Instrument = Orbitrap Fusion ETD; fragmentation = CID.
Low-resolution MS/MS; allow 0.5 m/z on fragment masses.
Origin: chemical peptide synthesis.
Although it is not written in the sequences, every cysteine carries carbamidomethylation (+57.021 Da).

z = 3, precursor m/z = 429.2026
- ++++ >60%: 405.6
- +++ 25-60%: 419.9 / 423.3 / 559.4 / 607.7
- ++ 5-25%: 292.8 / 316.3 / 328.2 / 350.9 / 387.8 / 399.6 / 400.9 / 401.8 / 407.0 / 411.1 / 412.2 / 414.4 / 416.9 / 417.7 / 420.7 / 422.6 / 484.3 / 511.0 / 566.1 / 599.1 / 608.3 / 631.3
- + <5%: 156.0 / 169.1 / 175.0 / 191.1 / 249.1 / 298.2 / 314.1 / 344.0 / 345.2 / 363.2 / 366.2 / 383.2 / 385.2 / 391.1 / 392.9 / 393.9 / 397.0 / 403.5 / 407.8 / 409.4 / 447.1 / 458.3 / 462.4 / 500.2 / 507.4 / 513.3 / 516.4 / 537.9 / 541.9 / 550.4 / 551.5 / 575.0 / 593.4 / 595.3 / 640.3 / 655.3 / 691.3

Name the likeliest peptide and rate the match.
APGHYEFTQVH 99%

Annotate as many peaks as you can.
156.0 y1+
169.1 b2+
328.2 b6++
363.2 b4+
383.2 y3+
401.8 b7++
405.6 y10+++
423.3 precursor-H2O+++
484.3 y4+
559.4 y9++
607.7 y10++
631.3 y5+
655.3 b6+

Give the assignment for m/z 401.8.
mz=401.8; ion=b7++; description=the first 7 residues (APGHYEF), charge 2+

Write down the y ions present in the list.
y1, y3, y4, y5, y9 and y10.